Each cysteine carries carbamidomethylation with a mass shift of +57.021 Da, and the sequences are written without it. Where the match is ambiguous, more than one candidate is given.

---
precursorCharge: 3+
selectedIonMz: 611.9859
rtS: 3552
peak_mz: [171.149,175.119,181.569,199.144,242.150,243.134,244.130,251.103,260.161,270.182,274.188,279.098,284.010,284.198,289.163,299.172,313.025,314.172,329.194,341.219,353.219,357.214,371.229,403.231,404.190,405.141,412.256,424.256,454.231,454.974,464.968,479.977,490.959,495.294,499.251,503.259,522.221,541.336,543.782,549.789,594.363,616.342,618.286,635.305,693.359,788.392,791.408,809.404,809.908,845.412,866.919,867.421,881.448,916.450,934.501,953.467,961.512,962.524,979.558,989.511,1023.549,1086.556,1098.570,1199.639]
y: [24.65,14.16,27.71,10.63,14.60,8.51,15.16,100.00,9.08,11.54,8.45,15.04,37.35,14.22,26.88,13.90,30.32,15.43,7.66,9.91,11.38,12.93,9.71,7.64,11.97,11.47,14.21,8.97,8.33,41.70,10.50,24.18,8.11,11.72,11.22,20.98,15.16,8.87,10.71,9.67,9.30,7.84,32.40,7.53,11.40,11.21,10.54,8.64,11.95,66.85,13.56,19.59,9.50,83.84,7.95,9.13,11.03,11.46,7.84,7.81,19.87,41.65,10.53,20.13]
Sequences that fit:
- DYSGVIIK(ac)AGK(ac)DVDNR - 90%
PTMs: acetylation on K8 and acetylation on K11
Formula: C79H128N22O28
Matched intensity: 52%
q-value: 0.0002
Organism: Saccharomyces cerevisiae
Precursor neutral mass: 1832.936 Da
Residues the ladder does not order: D1-Y2, S3-V5
Fragment ions: 175.119 -> y1 | 242.150 -> K(ac)A internal | 244.130 -> SGV internal | 251.103 -> a2 | 270.182 -> GVI internal | 279.098 -> b2 | 284.198 -> IK(ac) internal | 289.163 -> y2 | 299.172 -> K(ac)AG internal | 357.214 -> SGVI internal | 404.190 -> y3 | 405.141 -> b4-H2O | 412.256 -> IK(ac)AG internal | 503.259 -> y4 | 522.221 -> b5 | 543.782 -> y9(2+) | 618.286 -> y5 | 635.305 -> b6 | 788.392 -> y6 | 845.412 -> y7 | 916.450 -> y8 | 1086.556 -> y9 | 1199.639 -> y10

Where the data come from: The sample comes from Saccharomyces cerevisiae. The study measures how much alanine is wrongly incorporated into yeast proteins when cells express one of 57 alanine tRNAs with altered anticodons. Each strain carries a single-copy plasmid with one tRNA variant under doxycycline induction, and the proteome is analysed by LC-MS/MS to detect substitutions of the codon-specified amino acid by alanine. Conditions of this sample: material: cells; medium: medium lacking leucine and uracil. Proteolytic enzyme: trypsin. Run on Orbitrap Eclipse, fragmented with HCD.